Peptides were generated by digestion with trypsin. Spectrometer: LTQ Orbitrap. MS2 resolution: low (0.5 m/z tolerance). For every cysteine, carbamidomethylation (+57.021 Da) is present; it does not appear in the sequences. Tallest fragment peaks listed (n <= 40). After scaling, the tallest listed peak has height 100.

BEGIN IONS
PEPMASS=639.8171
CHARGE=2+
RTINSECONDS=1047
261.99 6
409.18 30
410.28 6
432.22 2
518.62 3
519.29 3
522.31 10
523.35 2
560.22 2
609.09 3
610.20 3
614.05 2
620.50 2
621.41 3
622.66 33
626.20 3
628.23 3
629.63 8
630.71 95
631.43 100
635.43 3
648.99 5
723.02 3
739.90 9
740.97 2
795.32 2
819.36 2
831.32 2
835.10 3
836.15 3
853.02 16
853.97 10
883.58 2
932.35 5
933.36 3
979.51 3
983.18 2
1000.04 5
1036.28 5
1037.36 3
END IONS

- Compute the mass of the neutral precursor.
  First m/z − 1.00728, then × 2: 1277.620 Da.

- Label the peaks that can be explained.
  261.99 y2 +SR, 409.18 y3 +F, 522.31 y4 +I, 635.43 y5 +L, 795.32 y6 +C, 979.51 y8 +PS, 626.20 b6-H2O, 630.71 precursor-H2O²⁺, 410.28 y3 isotope, 523.35 y4 isotope

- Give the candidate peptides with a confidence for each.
  QNGPSCLIFSR, probability 0.99

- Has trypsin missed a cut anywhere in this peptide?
  Count: 0.